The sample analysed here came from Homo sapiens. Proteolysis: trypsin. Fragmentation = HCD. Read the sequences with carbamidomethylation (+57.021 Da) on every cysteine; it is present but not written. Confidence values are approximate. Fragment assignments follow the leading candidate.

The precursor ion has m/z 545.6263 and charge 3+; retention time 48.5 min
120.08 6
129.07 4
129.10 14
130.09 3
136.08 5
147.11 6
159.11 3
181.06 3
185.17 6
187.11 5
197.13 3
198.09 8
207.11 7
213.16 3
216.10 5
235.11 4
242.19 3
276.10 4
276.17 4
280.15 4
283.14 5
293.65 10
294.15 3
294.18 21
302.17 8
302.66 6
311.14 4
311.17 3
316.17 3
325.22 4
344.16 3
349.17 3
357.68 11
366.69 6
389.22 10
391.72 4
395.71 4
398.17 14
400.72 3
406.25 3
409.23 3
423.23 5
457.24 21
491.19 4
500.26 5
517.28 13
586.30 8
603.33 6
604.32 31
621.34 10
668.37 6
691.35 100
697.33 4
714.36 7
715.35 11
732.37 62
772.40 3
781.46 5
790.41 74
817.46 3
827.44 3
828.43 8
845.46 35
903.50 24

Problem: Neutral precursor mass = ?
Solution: The neutral mass is 1633.857 Da, from (m/z − 1.00728) × 3.

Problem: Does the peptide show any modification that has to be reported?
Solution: Yes, specifically oxidation on M3.

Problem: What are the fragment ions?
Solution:
- 120.08: imm. F
- 129.10: y1-H2O+
- 130.09: y1-NH3+
- 136.08: imm. Y
- 147.11: y1+
- 159.11: int(VS-CO)
- 185.17: int(IV-CO)
- 187.11: int(VS)
- 198.09: int(QS-H2O)
- 207.11: int(SF-CO)
- 213.16: int(IV)
- 216.10: int(QS)
- 235.11: int(SF)
- 242.19: b2+
- 276.10: int(M[+15.9949]Q)
- 276.17: y2-H2O+
- 283.14: int(FY-CO)
- 293.65: b5-H2O++
- 294.18: y2+
- 302.66: b5++
- 311.14: int(FY)
- 325.22: b3-CH4SO+
- 344.16: int(QSQ)
- 357.68: b6-H2O++
- 366.69: b6++
- 389.22: b3+
- 395.71: y6++
- 398.17: int(SFY)
- 423.23: b7++
- 457.24: y3+
- 491.19: int(M[+15.9949]QSQ)
- 500.26: b4-NH3+
- 517.28: b4+
- 586.30: b5-H2O+
- 604.32: b5+
- 668.37: b6-CH4SO+
- 691.35: y5+
- 714.36: b6-H2O+
- 715.35: b6-NH3+
- 732.37: b6+
- 772.40: y6-H2O+
- 781.46: b7-CH4SO+
- 790.41: y6+
- 817.46: a7+
- 827.44: b7-H2O+
- 828.43: b7-NH3+
- 845.46: b7+
- 903.50: y7+

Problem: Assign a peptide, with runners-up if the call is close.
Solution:
1) KIM[+15.9949]QSQIVSFYFK (secure)